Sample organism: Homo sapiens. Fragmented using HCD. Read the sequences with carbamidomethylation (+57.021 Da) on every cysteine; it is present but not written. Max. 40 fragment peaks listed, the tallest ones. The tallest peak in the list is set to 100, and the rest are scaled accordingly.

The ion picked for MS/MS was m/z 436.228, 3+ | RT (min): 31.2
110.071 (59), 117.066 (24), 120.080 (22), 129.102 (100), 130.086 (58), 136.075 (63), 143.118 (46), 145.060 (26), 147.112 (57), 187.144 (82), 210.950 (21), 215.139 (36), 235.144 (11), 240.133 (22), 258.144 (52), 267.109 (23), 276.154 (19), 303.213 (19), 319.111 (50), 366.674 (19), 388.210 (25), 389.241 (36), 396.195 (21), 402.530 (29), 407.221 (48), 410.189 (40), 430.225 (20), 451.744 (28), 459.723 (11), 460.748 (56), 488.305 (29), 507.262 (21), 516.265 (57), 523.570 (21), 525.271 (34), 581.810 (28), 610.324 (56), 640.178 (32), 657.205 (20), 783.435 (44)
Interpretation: SGLEHSAHVLEK
Match probability: 99%
Intensity explained: 66% | Bonds covered: 9 of 11 | Species: Homo sapiens | Stretches of unproven order: S6-H8
Matched peaks:
mz,ion
129.102,y1-H2O
110.071,imm(H)
130.086,y1-NH3
516.265,b10²⁺
147.112,y1
460.748,y8²⁺
610.324,y11²⁺
258.144,b3
407.221,y11³⁺
783.435,y7
410.189,b8²⁺
389.241,y3
525.271,y9²⁺
488.305,y4
581.810,y10²⁺
451.744,y8-H2O²⁺
145.060,b2
388.210,y10³⁺
117.066,a2
267.109,internal EH
240.133,b3-H2O
507.262,b10-H2O²⁺
430.225,precursor-H2O³⁺
276.154,y2
459.723,b9²⁺